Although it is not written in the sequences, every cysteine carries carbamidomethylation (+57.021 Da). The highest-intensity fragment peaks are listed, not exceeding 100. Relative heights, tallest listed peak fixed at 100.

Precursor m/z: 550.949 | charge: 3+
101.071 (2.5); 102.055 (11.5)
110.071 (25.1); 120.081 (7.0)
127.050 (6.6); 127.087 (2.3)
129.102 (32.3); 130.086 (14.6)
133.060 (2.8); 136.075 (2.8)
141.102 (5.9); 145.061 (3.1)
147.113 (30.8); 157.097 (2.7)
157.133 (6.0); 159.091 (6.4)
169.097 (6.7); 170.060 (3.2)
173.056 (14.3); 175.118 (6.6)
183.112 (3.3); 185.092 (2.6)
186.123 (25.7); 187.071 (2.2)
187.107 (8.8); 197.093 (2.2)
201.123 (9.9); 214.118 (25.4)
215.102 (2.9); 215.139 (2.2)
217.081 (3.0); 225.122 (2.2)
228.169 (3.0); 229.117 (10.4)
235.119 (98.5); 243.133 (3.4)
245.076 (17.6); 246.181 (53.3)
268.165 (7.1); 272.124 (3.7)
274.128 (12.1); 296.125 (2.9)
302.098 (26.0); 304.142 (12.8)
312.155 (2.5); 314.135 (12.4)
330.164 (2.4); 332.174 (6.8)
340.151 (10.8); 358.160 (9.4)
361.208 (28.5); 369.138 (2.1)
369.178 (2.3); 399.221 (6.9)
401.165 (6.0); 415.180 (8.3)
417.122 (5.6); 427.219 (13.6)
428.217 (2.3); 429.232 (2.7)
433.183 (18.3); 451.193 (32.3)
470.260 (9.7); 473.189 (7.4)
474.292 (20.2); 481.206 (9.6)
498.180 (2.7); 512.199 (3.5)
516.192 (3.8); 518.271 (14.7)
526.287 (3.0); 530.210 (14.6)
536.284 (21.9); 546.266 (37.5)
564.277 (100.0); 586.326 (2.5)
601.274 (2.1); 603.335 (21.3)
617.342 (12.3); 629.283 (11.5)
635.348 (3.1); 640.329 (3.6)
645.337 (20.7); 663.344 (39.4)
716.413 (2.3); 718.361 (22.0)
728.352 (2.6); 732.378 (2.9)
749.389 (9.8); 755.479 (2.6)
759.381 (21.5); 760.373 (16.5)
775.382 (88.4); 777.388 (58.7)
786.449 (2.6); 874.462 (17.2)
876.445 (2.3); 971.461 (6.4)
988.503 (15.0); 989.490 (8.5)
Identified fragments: 147.113: y1, 246.181: y2, 361.208: y3, 474.292: y4, 603.335: y5, 718.361: y6, 775.382: y7, 235.119: b2, 451.193: b4, 564.277: b5, 663.344: b6, 332.174: b6^2+, 777.388: b7, 129.102: y1-H2O, 130.086: y1-NH3, 228.169: y2-H2O, 971.461: y9-NH3, 304.142: b3-H2O, 433.183: b4-H2O, 546.266: b5-H2O, 645.337: b6-H2O, 759.381: b7-H2O, 536.284: a5, 635.348: a6, 749.389: a7, 145.061: int(GD-CO), 157.097: int(VG), 173.056: int(GD), 185.092: int(PS), 186.123: int(VN-CO), 187.107: int(DV-CO), 201.123: int(ID-CO), 214.118: int(VN), 215.102: int(DV), 215.139: int(EI-CO), 217.081: int(SE), 225.122: int(EI-H2O), 229.117: int(ID), 243.133: int(EI), 245.076: int(DE), 272.124: int(VGD), 296.125: int(PSE-H2O), 302.098: int(GDE), 312.155: int(SEI-H2O), 314.135: int(PSE), 330.164: int(SEI), 340.151: int(DEI-H2O), 358.160: int(DEI), 401.165: int(VGDE), 415.180: int(GDEI), 427.219: int(PSEI), 429.232: int(SEIV), 473.189: int(DEID), 526.287: int(PSEIV), 640.329: int(PSEIVN), 102.055: imm E, 110.071: imm H
Call: HPSEIVNVGDEIDVK
Probability correct: 99%
Formula: C71H115N19O26 | Share of listed intensity explained: 80% | Bond coverage: 12 of 14 | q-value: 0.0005 | Precursor neutral mass: 1649.825 Da

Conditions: Digestion enzyme: trypsin. Spectra were acquired on Q Exactive.